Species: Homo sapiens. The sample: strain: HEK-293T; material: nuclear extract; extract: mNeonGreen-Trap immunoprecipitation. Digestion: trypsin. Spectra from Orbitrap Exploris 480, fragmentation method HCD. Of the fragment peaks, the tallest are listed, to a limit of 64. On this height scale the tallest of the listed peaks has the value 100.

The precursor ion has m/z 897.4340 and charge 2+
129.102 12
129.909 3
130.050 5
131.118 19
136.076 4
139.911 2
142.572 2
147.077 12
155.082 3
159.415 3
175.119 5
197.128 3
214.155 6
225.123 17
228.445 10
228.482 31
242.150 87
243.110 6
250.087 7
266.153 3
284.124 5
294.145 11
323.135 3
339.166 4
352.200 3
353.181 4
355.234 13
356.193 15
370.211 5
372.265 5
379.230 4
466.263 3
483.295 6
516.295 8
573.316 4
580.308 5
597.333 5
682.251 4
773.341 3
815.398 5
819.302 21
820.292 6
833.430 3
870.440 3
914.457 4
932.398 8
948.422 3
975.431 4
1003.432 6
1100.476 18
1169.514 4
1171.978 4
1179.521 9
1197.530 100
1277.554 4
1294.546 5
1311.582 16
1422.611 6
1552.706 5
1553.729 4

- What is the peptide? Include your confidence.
  LQLQNPPAIHGSGSGSCQ, probability 99%

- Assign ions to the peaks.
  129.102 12 ?
129.909 3 ?
130.050 5 y1-NH3+
131.118 19 ?
136.076 4 ?
139.911 2 ?
142.572 2 ?
147.077 12 y1+
155.082 3 ?
159.415 3 ?
175.119 5 ?
197.128 3 ?
214.155 6 a2+
225.123 17 b2-NH3+
228.445 10 ?
228.482 31 ?
242.150 87 b2+
243.110 6 internal-QN
250.087 7 y2+
266.153 3 ?
284.124 5 ?
294.145 11 ?
323.135 3 ?
339.166 4 ?
352.200 3 ?
353.181 4 ?
355.234 13 b3+
356.193 15 internal-LQN
370.211 5 internal-QLQ
372.265 5 ?
379.230 4 ?
466.263 3 b4-NH3+
483.295 6 b4+
516.295 8 internal-PPAIH
573.316 4 internal-PPAIHG
580.308 5 b5-NH3+
597.333 5 b5+
682.251 4 y8+
773.341 3 ?
815.398 5 b17-H2O++
819.302 21 y9+
820.292 6 ?
833.430 3 ?
870.440 3 ?
914.457 4 ?
932.398 8 y10+
948.422 3 ?
975.431 4 ?
1003.432 6 y11+
1100.476 18 y12+
1169.514 4 ?
1171.978 4 ?
1179.521 9 y13-H2O+
1197.530 100 y13+
1277.554 4 ?
1294.546 5 y14-NH3+
1311.582 16 y14+
1422.611 6 y15-NH3+
1552.706 5 y16+
1553.729 4 ?